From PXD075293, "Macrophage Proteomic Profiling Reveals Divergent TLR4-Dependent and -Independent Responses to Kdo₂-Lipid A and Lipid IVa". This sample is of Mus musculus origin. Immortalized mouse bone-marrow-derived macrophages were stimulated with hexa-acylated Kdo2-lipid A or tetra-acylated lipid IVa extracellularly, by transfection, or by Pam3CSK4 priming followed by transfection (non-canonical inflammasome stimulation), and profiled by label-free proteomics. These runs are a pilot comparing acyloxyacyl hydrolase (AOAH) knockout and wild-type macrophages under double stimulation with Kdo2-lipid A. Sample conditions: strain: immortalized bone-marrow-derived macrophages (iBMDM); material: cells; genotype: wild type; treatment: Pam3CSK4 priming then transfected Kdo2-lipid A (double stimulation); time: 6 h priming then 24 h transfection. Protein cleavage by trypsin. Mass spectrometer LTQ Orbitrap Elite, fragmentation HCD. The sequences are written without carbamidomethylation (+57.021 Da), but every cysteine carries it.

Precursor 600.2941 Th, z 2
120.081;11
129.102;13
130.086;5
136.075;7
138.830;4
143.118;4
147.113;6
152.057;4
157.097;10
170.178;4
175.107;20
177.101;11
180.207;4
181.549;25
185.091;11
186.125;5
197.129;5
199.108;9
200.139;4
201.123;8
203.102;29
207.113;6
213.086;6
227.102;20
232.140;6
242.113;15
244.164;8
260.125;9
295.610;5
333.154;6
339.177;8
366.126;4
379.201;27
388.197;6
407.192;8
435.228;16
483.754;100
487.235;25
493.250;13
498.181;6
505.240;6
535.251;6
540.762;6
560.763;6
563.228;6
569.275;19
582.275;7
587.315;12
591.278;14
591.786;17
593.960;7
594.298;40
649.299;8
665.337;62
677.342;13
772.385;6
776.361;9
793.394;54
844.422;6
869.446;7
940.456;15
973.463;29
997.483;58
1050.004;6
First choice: TTGFQATNFGR
Certainty: secure
Formula: C52H78N16O17; Calculated monoisotopic mass: 1198.5731 Da; Precursor mass error: +0.5 ppm; Share of listed intensity explained: 42%; Bonds covered: 7 of 10; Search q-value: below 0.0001; Measured neutral mass: 1198.574 Da
Peak labels:
- 120.081: Imm-F
- 175.107: a2
- 185.091: b2-H2O
- 203.102: b2
- 232.140: y2
- 242.113: b3-H2O
- 260.125: b3
- 333.154: internal GFQ
- 388.197: y7-H2O^2
- 407.192: b4
- 493.250: y4
- 535.251: b5
- 540.762: y10-H2O^2
- 594.298: y5
- 665.337: y6
- 776.361: y7-NH3
- 793.394: y7
- 940.456: y8
- 997.483: y9